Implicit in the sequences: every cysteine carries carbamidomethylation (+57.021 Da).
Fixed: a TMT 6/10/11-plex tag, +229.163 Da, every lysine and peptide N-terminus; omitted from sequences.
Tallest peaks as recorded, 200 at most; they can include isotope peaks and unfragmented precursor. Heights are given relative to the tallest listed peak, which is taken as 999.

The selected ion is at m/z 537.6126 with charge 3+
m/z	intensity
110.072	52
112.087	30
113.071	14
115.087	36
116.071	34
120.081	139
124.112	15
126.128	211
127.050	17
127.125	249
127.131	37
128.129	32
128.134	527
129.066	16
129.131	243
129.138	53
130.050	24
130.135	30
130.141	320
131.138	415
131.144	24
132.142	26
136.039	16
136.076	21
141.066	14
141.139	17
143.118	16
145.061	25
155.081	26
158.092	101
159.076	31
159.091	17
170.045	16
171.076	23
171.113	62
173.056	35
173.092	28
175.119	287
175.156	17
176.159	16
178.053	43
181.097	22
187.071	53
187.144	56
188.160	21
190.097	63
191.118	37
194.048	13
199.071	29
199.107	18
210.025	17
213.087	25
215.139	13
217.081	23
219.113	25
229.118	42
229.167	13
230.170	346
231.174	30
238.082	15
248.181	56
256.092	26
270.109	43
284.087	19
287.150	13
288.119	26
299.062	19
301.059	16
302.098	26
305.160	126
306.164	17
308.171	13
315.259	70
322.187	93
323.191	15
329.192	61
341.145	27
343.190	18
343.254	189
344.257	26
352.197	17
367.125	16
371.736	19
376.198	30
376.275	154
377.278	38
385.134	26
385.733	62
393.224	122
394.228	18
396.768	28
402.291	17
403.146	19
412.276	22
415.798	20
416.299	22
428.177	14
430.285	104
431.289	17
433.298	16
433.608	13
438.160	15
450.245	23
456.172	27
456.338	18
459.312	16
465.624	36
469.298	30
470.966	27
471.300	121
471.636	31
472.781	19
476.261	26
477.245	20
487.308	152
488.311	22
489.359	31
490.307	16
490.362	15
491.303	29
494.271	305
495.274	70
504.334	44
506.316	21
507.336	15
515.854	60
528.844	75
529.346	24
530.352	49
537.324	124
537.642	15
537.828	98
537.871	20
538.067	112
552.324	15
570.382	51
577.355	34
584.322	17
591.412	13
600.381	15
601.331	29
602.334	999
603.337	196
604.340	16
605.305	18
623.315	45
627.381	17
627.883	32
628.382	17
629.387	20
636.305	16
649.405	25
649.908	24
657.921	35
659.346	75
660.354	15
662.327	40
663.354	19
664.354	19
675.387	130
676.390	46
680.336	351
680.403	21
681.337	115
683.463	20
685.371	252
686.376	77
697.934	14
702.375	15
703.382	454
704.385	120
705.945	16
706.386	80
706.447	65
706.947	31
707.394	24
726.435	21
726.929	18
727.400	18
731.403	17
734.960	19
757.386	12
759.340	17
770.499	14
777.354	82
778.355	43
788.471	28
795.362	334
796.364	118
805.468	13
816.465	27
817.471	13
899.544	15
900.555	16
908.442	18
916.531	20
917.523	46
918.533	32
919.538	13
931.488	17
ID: LSGDTLDGETAFR (secure)
Theoretical neutral mass: 1609.8151 Da | Cleavages seen: 12 of 12 | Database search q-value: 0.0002 | Observed mass: 1609.816 Da | Residues whose order the peaks leave open: none
What each peak is: 112.087 [immonium R-NH3] | 120.081 [immonium F] | 126.128 [tag reporter] | 127.050 [internal SG-H2O] | 127.125 [tag reporter] | 127.131 [tag reporter] | 128.129 [tag reporter] | 128.134 [tag reporter] | 129.131 [tag reporter] | 129.138 [tag reporter] | 130.135 [tag reporter] | 130.141 [tag reporter] | 131.138 [tag reporter] | 131.144 [tag reporter] | 132.142 [tag reporter iso1] | 145.061 [internal SG] | 155.081 [internal TA-H2O] | 158.092 [y1-NH3] | 159.076 [internal GE-CO] | 173.056 [internal GD] | 173.092 [internal TA] | 175.119 [y1] | 187.071 [internal GE] | 187.144 [internal TL-CO] | 191.118 [internal AF-CO] | 199.071 [internal DT-H2O] | 215.139 [internal TL] | 217.081 [internal DT] | 219.113 [internal AF] | 229.118 [internal LD] | 230.170 [intact tag] | 231.174 [intact tag iso1] | 270.109 [internal GET-H2O] | 284.087 [internal DGE-H2O] | 288.119 [internal GET] | 302.098 [internal DGE] | 305.160 [y2-NH3] | 306.164 [y2-NH3 iso1] | 315.259 [a1] | 322.187 [y2] | 323.191 [y2 iso1] | 343.254 [b1] | 344.257 [b1 iso1] | 376.198 [y3-NH3] | 393.224 [y3] | 394.228 [y3 iso1] | 402.291 [a2] | 403.146 [internal DGET] | 412.276 [b2-H2O] | 430.285 [b2] | 431.289 [b2 iso1] | 459.312 [a3] | 469.298 [b3-H2O] | 476.261 [y4-H2O] | 477.245 [y4-NH3] | 487.308 [b3] | 488.311 [b3 iso1] | 494.271 [y4] | 495.274 [y4 iso1] | 584.322 [b4-H2O] | 602.334 [b4] | 603.337 [b4 iso1] | 604.340 [b4 iso2] | 605.305 [y5-H2O] | 623.315 [y5] | 662.327 [y6-H2O] | 675.387 [a5] | 676.390 [a5 iso1] | 680.336 [y6] | 681.337 [y6 iso1] | 685.371 [b5-H2O] | 686.376 [b5-H2O iso1] | 703.382 [b5] | 704.385 [b5 iso1] | 777.354 [y7-H2O] | 778.355 [y7-H2O iso1] | 788.471 [a6] | 795.362 [y7] | 796.364 [y7 iso1] | 816.465 [b6] | 817.471 [b6 iso1] | 908.442 [y8] | 931.488 [b7]

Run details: Digest: trypsin.